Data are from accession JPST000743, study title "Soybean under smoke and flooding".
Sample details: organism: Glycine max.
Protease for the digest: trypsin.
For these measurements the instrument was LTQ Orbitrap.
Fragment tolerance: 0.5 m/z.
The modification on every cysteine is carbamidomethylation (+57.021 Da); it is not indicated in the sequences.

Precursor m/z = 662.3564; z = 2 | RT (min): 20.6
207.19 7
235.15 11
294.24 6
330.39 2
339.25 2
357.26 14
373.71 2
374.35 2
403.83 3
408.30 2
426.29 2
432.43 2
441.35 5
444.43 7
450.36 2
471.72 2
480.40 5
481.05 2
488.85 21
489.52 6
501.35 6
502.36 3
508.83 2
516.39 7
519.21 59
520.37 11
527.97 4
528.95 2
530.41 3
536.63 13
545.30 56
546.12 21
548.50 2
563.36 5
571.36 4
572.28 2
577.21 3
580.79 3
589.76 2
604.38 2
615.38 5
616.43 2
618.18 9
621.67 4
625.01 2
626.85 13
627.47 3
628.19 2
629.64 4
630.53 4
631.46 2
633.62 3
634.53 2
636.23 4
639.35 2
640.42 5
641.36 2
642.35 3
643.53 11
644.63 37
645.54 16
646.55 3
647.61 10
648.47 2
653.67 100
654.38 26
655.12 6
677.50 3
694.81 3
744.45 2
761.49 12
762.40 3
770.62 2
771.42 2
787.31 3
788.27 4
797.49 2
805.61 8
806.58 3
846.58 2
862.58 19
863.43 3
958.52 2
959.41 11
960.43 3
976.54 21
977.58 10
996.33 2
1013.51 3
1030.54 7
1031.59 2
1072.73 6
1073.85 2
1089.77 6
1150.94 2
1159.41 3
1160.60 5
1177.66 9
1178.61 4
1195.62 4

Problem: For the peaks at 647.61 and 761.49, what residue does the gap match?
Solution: Gap: 113.88 | Match: asparagine (N) | Residue mass: 114.04

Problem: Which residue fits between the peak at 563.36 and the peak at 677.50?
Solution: The separation is 114.14, consistent with asparagine (N) at residue mass 114.04.

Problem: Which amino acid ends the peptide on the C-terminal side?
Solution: It is lysine (K).

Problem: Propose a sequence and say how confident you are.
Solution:
#1 AYLNTNKPQFK	0.99

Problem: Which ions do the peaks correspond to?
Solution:
653.67 precursor-H2O++
519.21 y(4)
545.30 b(5)-H2O or y(9)++
488.85 y(8)++
976.54 y(8)
862.58 y(7)
626.85 y(10)++
761.49 y(6)
235.15 b(2)
520.37 y(4) isotope
647.61 y(5)
977.58 y(8) isotope
1177.66 b(10)
805.61 b(7)
1030.54 b(9)
207.19 a(2)
501.35 y(4)-H2O
294.24 y(2)
1160.60 b(10)-NH3
563.36 b(5)
1178.61 b(10) isotope
863.43 y(7) isotope
762.40 y(6) isotope
806.58 b(7) isotope
1013.51 b(9)-NH3
677.50 b(6)
958.52 y(8)-H2O
744.45 y(6)-NH3
1031.59 b(9) isotope
648.47 y(5) isotope